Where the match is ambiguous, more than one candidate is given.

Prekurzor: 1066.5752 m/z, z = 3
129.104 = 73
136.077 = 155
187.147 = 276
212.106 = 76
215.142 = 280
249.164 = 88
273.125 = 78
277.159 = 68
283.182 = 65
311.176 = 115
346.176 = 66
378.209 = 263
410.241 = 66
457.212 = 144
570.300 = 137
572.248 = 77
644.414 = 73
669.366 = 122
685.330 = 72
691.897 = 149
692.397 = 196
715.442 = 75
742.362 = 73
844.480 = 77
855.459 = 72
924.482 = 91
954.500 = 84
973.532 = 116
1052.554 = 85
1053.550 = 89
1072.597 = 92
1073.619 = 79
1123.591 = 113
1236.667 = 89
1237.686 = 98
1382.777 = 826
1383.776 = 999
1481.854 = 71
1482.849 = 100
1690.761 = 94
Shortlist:
- TIYISGQVGLDPSSGQLVPGGVVEEAK(+57.02)QALK: unlikely
Measured neutral mass: 3196.704 Da
Annotation:
129.104 = 73 y(1)-H2O
136.077 = 155 Imm-Y
187.147 = 276 a(2)
212.106 = 76 internal PGG
215.142 = 280 b(2)
249.164 = 88 internal IY-CO
273.125 = 78 unassigned
277.159 = 68 internal IY
283.182 = 65 unassigned
311.176 = 115 internal VPGG
346.176 = 66 unassigned
378.209 = 263 b(3)
410.241 = 66 internal PGGVV
457.212 = 144 unassigned
570.300 = 137 unassigned
572.248 = 77 unassigned
644.414 = 73 y(5)
669.366 = 122 unassigned
685.330 = 72 unassigned
691.897 = 149 y(13)++
692.397 = 196 y(13)++ isotope
715.442 = 75 y(6)
742.362 = 73 unassigned
844.480 = 77 y(7)
855.459 = 72 unassigned
924.482 = 91 unassigned
954.500 = 84 unassigned
973.532 = 116 y(8)
1052.554 = 85 unassigned
1053.550 = 89 unassigned
1072.597 = 92 y(9)
1073.619 = 79 unassigned
1123.591 = 113 unassigned
1236.667 = 89 unassigned
1237.686 = 98 unassigned
1382.777 = 826 y(13)
1383.776 = 999 y(13) isotope
1481.854 = 71 y(14)
1482.849 = 100 y(14) isotope
1690.761 = 94 unassigned

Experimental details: Organism: Mus musculus. Peptides were generated by digestion with trypsin. The instrument in this experiment was Orbitrap Fusion Lumos; ions were fragmented by HCD.